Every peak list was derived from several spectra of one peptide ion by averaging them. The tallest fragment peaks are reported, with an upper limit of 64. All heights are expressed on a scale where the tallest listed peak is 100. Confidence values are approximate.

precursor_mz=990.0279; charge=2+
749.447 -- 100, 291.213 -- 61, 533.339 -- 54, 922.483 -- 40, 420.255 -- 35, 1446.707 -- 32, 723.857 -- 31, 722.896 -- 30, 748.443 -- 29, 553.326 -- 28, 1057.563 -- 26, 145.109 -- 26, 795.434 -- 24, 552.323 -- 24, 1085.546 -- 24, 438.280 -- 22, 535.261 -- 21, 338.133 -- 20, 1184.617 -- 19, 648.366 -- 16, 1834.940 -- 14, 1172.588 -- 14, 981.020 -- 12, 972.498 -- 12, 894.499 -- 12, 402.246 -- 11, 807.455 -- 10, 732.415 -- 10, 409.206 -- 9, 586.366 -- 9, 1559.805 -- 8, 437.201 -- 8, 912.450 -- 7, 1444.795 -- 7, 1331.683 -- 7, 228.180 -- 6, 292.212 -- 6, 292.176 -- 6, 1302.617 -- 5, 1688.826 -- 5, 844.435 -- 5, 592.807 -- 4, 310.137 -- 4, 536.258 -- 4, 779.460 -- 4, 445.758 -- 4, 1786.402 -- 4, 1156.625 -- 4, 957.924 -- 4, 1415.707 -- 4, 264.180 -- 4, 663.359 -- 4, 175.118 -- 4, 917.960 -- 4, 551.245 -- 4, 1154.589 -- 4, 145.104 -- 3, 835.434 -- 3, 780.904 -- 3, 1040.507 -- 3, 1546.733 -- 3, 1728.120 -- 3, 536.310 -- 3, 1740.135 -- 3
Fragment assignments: 291.21 (y_1); 420.26 (y_2); 533.34 (y_3); 648.37 (y_4); 795.43 (y_5); 894.50 (y_6); 1057.56 (y_7); 1172.59 (y_8); 1444.80 (y_9); 722.90 (y_9²⁺); 844.44 (y_11²⁺); 292.18 (b_1); 535.26 (b_3); 807.46 (b_4); 922.48 (b_5); 1085.55 (b_6); 1184.62 (b_7); 592.81 (b_7²⁺); 1331.68 (b_8); 1446.71 (b_9); 723.86 (b_9²⁺); 1559.81 (b_10); 1688.83 (b_11); 402.25 (y_2-H2O); 1154.59 (y_8-H2O); 835.43 (y_11-H2O²⁺); 264.18 (a_1); 779.46 (a_4); 1156.63 (a_7); 981.02 (precursor-H2O²⁺); 145.11 (intact tag); 292.21 (y_1 M+1); 536.26 (b_3 M+1)
Shortlist:
* (itraq4)-FQDK(itraq4)DYVFDIEK(itraq4) - firm
Modified residues: an iTRAQ 4-plex tag on the N-terminus, an iTRAQ 4-plex tag on K4 and an iTRAQ 4-plex tag on K12; Formula: C84[13C]9H139N18[15N]3O26; Matched intensity: 61%; Cleavages seen: 10 of 11

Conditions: The sample under study is from Plasmodium falciparum. Note that fragmentation was by HCD.